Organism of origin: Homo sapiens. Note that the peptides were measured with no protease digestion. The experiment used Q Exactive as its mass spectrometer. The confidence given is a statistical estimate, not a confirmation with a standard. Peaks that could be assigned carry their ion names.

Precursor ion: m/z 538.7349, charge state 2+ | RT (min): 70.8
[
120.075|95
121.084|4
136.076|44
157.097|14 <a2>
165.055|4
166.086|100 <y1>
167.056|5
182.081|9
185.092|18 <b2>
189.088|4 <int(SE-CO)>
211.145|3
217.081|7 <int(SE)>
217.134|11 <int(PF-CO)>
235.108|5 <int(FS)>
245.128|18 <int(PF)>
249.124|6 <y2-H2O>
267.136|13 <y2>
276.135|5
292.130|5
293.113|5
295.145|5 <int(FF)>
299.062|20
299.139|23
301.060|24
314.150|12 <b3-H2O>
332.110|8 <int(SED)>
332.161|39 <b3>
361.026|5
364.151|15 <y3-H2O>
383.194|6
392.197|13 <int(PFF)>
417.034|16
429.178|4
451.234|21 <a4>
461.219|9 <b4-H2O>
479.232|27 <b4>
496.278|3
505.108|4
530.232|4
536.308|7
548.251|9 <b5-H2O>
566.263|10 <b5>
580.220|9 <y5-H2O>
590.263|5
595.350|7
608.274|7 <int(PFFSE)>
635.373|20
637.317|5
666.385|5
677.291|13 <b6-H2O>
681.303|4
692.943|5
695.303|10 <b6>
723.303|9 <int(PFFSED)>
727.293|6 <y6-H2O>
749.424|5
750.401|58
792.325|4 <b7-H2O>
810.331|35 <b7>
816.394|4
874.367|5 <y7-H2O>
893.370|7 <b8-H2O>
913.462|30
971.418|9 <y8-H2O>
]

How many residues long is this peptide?
Residues: 9.

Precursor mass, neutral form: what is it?
From (m/z − 1.00728) × 2 we get 1075.455 Da.

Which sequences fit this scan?
SPFFSEDTF
Match probability: 0.99
Not ruled out: -